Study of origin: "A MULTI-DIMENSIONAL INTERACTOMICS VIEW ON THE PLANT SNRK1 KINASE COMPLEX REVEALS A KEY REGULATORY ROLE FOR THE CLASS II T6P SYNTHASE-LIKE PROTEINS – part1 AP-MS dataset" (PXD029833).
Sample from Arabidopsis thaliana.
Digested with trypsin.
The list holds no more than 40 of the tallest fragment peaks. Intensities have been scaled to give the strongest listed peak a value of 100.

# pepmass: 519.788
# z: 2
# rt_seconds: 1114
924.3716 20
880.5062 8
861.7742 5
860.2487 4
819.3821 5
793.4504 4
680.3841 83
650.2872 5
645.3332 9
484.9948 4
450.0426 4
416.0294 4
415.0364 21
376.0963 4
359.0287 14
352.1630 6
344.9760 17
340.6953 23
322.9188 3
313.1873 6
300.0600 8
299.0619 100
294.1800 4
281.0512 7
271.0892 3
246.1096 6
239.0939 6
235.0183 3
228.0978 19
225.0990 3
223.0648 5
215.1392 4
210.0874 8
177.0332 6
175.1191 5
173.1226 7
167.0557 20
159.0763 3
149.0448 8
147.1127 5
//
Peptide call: ASSLPSHALR
How sure: probable, 90%
Alternative assignments: nothing close
Elemental formula: C44H75N15O14 | Calculated mass: 1037.5618 Da | Neutral mass: 1037.561 Da | Order not shown by the fragments: A1-S2, P5-L9
Peak annotations: y1 175.1191; y6 680.3841; y6++ 340.6953; y8 880.5062; b2 159.0763; b3 246.1096; b3-H2O 228.0978